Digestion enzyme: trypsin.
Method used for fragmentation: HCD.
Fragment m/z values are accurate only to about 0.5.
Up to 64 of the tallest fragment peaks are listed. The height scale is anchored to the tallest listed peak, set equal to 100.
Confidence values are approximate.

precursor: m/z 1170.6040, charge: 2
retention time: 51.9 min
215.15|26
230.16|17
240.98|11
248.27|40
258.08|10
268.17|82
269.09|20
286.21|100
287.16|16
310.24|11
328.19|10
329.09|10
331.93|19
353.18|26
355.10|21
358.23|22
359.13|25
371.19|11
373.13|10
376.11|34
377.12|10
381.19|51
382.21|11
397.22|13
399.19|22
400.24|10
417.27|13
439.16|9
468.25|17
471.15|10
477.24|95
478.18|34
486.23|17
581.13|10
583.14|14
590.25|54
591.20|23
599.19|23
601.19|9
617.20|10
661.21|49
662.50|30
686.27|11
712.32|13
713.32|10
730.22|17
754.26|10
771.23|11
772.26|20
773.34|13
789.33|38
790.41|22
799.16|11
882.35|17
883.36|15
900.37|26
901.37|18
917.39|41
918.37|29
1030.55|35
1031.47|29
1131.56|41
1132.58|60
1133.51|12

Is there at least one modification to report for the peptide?
No reportable modification.

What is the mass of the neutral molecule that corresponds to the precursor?
By the relation M = (m/z − 1.00728) × 2, M is 2339.193 Da.

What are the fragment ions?
248.27: y2 +TK
376.11: y3 +Q
477.24: y4 +T
590.25: y5 +L
661.21: y6 +A
789.33: y7 +Q
917.39: y8 +Q
1030.55: y9 +L
1131.56: y10 +T
286.21: b3 +ALT
399.19: b4 +I
486.23: b5 +S
601.19: b6 +D
730.22: b7 +E
918.37: b9 +ST
359.13: y3-NH3
268.17: b3-H2O
381.19: b4-H2O
468.25: b5-H2O
583.14: b6-H2O
712.32: b7-H2O
258.08: a3
371.19: a4
900.37: b9-H2O or y8-NH3
377.12: y3 iso1
382.21: b4-H2O iso1
478.18: y4 iso1
591.20: y5 iso1
790.41: y7 iso1
1031.47: y9 iso1

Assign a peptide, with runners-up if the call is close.
ALTISDESTYQTLQQALTQTK
Probability correct: 99%
Other possibilities: none in contention

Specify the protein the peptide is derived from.
Uncharacterized protein YhaP (yhaP, O07523), residues 121 to 141.

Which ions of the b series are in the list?
b3, b4, b5, b6, b7 and b9.